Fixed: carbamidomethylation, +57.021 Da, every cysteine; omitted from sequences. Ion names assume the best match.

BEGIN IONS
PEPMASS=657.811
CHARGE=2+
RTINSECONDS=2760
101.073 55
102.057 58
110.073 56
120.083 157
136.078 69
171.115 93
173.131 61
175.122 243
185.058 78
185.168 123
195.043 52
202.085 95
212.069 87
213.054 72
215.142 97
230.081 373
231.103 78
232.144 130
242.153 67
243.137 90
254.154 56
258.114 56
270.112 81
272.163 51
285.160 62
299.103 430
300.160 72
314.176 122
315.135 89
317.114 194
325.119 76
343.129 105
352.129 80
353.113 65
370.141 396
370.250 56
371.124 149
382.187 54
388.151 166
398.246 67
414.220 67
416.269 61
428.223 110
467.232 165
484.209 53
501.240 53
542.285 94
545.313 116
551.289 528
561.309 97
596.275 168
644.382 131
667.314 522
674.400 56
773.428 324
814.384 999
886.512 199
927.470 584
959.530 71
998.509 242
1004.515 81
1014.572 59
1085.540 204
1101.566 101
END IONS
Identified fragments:
y1 +R: 175.122
y3 +YE: 467.232
y4 +E: 596.275
y5 +A: 667.314
y6 +F: 814.384
y7 +L: 927.470
y8 +A: 998.509
y9 +S: 1085.540
b2 +DN: 230.081
b3 +S: 317.114
b4 +A: 388.151
b5 +L: 501.240
b2-H2O: 212.069
b2-NH3: 213.054
b3-H2O: 299.103
b4-H2O: 370.141
b4-NH3: 371.124
b5-NH3: 484.209
a2: 202.085
internal SAL-H2O: 254.154
internal SAL: 272.163
immonium E: 102.057
immonium F: 120.083
immonium Y: 136.078
Possible peptides:
#1 DNSALFAEYER, 99%
Mods: none | Theoretical neutral mass: 1313.5888 Da | Bonds covered: 8 of 10 | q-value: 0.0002 | Organism: Brochothrix thermosphacta | Measured neutral mass: 1313.607 Da | Residues the ladder does not order: D1-N2, Y9-E10
Probably mixed in: LGEQIEVEIQR/2 at m/z 657.37, with b2 171.115, b3 300.160, y3 416.269, b4 428.223, y4 545.313, y5 644.382, y6 773.428, y7 886.512, y8 1014.572

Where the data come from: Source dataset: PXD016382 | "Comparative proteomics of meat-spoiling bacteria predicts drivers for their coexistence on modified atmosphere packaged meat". Conditions of this sample: material: bacterial cells; medium: meat simulation medium; time: exponential growth phase. The protein sample was treated with trypsin for digestion. Fragmentation by HCD; spectra measured on Q Exactive HF-X.